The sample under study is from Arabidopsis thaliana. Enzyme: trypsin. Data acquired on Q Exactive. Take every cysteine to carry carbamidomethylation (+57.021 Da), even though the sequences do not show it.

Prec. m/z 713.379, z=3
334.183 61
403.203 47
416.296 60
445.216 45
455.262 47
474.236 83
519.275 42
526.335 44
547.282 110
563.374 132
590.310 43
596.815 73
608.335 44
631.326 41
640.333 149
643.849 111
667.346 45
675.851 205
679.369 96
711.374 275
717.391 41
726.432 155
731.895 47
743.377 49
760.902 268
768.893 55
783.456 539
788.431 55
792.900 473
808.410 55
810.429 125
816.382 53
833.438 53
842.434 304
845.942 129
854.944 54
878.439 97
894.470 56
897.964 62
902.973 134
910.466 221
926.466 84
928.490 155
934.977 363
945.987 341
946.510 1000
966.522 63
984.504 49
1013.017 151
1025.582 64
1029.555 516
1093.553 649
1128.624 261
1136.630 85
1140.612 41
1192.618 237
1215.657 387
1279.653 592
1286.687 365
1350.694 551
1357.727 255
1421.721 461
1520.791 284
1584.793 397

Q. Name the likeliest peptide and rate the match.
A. LGVGQVYAASVM[Oxidation]YGYFLKR (very high)

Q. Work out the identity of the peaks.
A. 946.510 is b10, 1093.553 is y8, 1279.653 is y10, 1350.694 is y11, 783.456 is y6, 1029.555 is y8-64, 792.900 is y13^2, 1421.721 is y12, 1584.793 is y13, 1215.657 is y10-64, 1286.687 is y11-64, 934.977 is y16^2, 842.434 is y14^2, 1520.791 is y13-64, 711.374 is y12^2, 760.902 is y13-64^2, 1128.624 is y9-64, 1357.727 is y12-64, 1192.618 is b12, 675.851 is y11^2, 928.490 is b10-18, 726.432 is y5, 1013.017 is y18^2, 640.333 is y10^2, 902.973 is y16-64^2, 563.374 is y4, 643.849 is y11-64^2, 547.282 is y8^2, 679.369 is y12-64^2, 926.466 is y16-17^2, 596.815 is y9^2, 897.964 is y15-17^2, 416.296 is y3, 788.431 is b8, 833.438 is y14-18^2, 984.504 is y17^2, 455.262 is b5, 667.346 is y11-17^2, 608.335 is y10-64^2, 631.326 is y10-18^2, 717.391 is b7

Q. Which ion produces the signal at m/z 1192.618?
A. Peak at m/z 1192.618, assigned b12: the first 12 residues (LGVGQVYAASVM), charge 1+.